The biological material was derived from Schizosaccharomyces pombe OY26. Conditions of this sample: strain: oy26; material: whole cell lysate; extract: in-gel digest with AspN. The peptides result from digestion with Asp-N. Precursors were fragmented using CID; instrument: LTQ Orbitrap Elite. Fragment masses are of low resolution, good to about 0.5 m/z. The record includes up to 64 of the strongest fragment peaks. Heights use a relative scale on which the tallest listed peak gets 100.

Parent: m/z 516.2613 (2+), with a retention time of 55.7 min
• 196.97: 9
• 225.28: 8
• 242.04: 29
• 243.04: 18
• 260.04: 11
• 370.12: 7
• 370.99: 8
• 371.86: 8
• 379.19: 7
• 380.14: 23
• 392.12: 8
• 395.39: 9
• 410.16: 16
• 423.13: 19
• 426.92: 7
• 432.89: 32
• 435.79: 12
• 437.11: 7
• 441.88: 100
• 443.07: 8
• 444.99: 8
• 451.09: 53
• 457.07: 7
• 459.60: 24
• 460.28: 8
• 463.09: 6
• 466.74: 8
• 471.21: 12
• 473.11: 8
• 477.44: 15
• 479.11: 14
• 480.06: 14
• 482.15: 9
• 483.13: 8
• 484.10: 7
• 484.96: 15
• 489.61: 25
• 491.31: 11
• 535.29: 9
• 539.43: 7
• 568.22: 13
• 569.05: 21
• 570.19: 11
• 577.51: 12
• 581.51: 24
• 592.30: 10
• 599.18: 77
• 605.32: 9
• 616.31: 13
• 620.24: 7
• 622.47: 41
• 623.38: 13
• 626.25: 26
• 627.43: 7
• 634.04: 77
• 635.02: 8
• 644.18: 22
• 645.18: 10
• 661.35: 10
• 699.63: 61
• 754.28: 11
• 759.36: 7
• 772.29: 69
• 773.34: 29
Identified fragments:
y2 260.04
y4 535.29
y5 622.47
y6 759.36
b3 410.16
b5 644.18
b6 772.29
y2-H2O 242.04
y3-H2O 370.12
b3-H2O 392.12
b4-H2O 479.11
b5-H2O 626.25
b6-H2O 754.28
y5 13C 623.38
b5-H2O 13C 627.43
b5 13C 645.18
b6 13C 773.34
Interpretation: [+42.0106]-TEHSFKQI (confidence 0.99)
Modified residues: acetylation on the N-terminus; Molecular formula: C46H70N12O15; Cleavages seen: 5 of 7; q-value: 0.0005; Order taken from the database: T1-E2, Q7-I8